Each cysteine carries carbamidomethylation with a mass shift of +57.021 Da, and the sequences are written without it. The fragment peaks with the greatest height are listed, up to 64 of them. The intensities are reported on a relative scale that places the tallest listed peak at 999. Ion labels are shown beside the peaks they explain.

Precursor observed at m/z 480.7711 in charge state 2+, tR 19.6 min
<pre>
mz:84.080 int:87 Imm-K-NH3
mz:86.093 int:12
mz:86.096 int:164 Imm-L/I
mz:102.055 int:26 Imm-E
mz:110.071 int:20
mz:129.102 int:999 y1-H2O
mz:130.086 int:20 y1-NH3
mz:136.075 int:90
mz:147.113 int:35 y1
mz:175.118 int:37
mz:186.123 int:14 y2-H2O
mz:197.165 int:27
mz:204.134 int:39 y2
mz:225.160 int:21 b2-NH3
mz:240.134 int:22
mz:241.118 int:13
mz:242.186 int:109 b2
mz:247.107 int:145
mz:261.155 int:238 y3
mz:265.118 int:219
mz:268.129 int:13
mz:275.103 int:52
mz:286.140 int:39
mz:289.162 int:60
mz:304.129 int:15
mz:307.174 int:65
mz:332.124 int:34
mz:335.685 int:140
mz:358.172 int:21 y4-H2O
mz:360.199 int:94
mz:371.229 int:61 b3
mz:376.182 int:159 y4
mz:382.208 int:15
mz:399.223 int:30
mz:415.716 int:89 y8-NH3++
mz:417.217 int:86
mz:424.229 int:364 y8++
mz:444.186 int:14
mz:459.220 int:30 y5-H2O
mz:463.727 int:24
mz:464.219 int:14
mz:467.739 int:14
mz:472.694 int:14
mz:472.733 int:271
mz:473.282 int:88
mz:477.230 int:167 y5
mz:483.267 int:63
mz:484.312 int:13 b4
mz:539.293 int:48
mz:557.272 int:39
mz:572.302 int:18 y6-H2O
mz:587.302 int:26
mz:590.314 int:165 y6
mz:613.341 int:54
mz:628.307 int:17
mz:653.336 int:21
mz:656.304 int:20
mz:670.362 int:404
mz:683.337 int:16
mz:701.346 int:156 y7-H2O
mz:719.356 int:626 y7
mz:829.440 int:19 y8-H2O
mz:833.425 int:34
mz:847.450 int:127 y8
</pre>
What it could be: {"IKELTN[+0.9840]GGK": 0.99}
PTMs: deamidation on N6 | Theoretical neutral mass: 959.5288 Da | Share of listed intensity explained: 61% | Bonds covered: 8 of 8 | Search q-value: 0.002 | Measured neutral mass: 959.528 Da | Residues whose order the peaks leave open: none

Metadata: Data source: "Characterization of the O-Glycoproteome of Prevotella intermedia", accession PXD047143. Sample source (organism): Prevotella intermedia ATCC 25611 = DSM 20706. Experimental condition: strain: ATCC 25611. Enzyme: trypsin. Note that the instrument was Orbitrap Fusion Lumos.